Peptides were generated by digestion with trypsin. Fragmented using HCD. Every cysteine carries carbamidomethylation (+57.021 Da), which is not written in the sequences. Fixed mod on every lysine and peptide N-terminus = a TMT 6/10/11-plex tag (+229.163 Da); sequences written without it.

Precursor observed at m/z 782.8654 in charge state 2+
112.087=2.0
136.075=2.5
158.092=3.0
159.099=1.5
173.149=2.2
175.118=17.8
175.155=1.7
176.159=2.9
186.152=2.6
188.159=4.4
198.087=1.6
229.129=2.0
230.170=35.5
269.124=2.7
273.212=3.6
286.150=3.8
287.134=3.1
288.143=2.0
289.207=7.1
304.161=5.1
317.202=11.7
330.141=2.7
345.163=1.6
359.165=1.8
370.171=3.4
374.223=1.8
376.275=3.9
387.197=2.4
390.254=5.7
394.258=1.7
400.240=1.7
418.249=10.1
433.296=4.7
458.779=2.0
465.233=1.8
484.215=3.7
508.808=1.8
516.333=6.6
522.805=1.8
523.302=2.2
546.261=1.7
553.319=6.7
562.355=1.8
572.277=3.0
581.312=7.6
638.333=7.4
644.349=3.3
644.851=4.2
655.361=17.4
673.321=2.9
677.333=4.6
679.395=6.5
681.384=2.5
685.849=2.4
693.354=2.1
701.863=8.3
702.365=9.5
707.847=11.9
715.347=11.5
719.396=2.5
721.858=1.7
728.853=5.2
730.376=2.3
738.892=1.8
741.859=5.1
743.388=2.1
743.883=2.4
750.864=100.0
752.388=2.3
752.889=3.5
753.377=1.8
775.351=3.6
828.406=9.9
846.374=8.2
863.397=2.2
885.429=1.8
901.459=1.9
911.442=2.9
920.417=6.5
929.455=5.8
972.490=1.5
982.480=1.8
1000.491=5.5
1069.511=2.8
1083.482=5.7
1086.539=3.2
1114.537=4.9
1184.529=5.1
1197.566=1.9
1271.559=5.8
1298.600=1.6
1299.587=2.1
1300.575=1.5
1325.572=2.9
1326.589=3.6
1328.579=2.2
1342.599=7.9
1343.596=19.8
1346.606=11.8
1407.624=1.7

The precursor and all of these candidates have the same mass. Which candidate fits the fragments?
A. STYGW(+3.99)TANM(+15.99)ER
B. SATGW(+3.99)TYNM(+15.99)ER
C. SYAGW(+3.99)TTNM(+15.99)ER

STYGW(+3.99)TANM(+15.99)ER, choice A.

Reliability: strong
Annotation:
- 175.118: y1
- 304.161: y2
- 317.202: b1
- 418.249: b2
- 581.312: b3
- 638.333: b4
- 828.406: b5
- 929.455: b6
- 1000.491: b7
- 1114.537: b8
- 158.092: y1-NH3
- 286.150: y2-H2O
- 287.134: y2-NH3
- 387.197: y3-CH4SO
- 572.277: y5-CH4SO
- 673.321: y6-CH4SO
- 863.397: y7-CH4SO
- 920.417: y8-CH4SO
- 1083.482: y9-CH4SO
- 1184.529: y10-CH4SO
- 400.240: b2-H2O
- 911.442: b6-H2O
- 982.480: b7-H2O
- 1197.566: b9-CH4SO
- 289.207: a1
- 390.254: a2
- 553.319: a3
- 901.459: a6
- 1086.539: a8
- 750.864: parent-CH4SO(2+)
- 112.087: Imm-R-NH3
- 136.075: Imm-Y
- 230.170: cleaved tag